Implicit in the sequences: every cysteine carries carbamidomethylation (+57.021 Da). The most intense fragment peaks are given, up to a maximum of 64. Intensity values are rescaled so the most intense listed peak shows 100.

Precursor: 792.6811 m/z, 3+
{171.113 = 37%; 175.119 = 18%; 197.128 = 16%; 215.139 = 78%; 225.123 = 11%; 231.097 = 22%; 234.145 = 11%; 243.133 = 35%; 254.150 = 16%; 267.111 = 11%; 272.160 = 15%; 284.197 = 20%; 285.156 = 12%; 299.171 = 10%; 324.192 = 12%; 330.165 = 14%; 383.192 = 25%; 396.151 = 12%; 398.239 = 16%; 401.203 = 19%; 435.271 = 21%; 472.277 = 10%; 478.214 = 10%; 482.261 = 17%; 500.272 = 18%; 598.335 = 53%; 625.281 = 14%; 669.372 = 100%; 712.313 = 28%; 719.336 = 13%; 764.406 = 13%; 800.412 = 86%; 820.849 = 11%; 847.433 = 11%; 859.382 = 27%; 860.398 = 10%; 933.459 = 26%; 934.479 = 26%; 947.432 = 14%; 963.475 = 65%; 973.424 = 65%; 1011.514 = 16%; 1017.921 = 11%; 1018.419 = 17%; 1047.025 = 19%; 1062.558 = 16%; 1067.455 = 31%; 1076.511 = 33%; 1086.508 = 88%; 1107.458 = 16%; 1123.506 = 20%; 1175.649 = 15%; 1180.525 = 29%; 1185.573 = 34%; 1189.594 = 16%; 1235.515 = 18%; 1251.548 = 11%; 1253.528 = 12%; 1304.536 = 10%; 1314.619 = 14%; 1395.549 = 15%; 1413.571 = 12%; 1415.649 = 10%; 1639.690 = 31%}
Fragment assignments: 175.119 [y(1) +R]; 435.271 [y(3) +FI]; 598.335 [y(4) +Y]; 669.372 [y(5) +A]; 800.412 [y(6) +M]; 963.475 [y(7) +Y]; 1123.506 [y(8) +C]; 1180.525 [y(9) +G]; 1639.690 [y(13)]; 1017.921 [y(16)(2+) +EEH]; 1067.455 [y(17)(2+) +V]; 243.133 [b(2) +EL]; 1253.528 [b(11)]; 1413.571 [b(12) +C]; 225.123 [b(2)-H2O]; 324.192 [b(3)-H2O]; 719.336 [b(6)-H2O]; 947.432 [b(8)-H2O]; 1107.458 [b(9)-H2O]; 1235.515 [b(11)-H2O]; 1395.549 [b(12)-H2O]; 215.139 [a(2)]; 396.151 [int EEH]; 1018.419 [y(16)(2+) isotope]
Best candidate: ELVEEHPMCAGCYMAYFIR
Certainty: firm
Lower-ranked matches: none found
Modified residues: only the fixed ones
Chemical formula: C104H154N26O30S4
Theoretical neutral mass: 2375.0207 Da
From protein: Ferredoxin oxidoreductase beta subunit (forB2, O67230)
Taxon: Aquifex aeolicus
Observed mass: 2375.021 Da

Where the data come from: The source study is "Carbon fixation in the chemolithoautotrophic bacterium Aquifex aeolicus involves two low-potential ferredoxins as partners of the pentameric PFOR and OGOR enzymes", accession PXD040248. Organism of origin: Aquifex aeolicus. Enzyme: trypsin. The peptide ions were fragmented by HCD; the mass spectrometer was Q Exactive.